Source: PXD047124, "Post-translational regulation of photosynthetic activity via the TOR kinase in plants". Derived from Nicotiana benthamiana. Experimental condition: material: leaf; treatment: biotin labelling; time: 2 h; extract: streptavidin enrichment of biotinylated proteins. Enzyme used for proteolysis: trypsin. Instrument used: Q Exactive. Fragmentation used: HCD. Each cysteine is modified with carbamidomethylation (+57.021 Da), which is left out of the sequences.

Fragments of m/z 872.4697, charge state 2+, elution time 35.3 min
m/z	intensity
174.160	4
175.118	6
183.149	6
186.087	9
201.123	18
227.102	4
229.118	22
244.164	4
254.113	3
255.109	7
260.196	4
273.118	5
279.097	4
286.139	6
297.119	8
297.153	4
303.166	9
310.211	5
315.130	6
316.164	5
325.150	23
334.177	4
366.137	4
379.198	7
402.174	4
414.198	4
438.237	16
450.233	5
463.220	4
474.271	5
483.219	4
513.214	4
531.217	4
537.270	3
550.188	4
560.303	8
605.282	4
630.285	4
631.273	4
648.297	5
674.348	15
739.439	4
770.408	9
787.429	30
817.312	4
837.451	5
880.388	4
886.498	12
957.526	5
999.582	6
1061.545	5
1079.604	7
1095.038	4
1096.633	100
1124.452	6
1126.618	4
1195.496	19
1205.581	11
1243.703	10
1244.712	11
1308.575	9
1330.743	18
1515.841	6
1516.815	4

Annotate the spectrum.
  260.196 y2
  560.303 y5
  674.348 y6
  787.429 y7
  886.498 y8
  999.582 y9
  1096.633 y10
  1243.703 y11
  1330.743 y12
  229.118 b2
  286.139 b3
  414.198 b4
  648.297 b6
  770.408 y7-NH3
  1079.604 y10-NH3
  483.219 b5-H2O
  630.285 b6-H2O
  631.273 b6-NH3
  201.123 a2
  186.087 internal-GQ
  255.109 internal-GQS-H2O
  273.118 internal-GQS
  297.119 internal-EGQ-H2O
  310.211 internal-PLV
  315.130 internal-EGQ
  1244.712 y11 isotope

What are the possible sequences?
1. VEGQSFPLVLNGQDLK | 99%

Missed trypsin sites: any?
Zero missed sites.

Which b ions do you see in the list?
b2, b3, b4 and b6.

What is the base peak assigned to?
The ion at m/z 1096.633 is y10, corresponding to the last 10 residues (PLVLNGQDLK), charge 1+.

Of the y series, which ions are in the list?
y2, y5, y6, y7, y8, y9, y10, y11 and y12.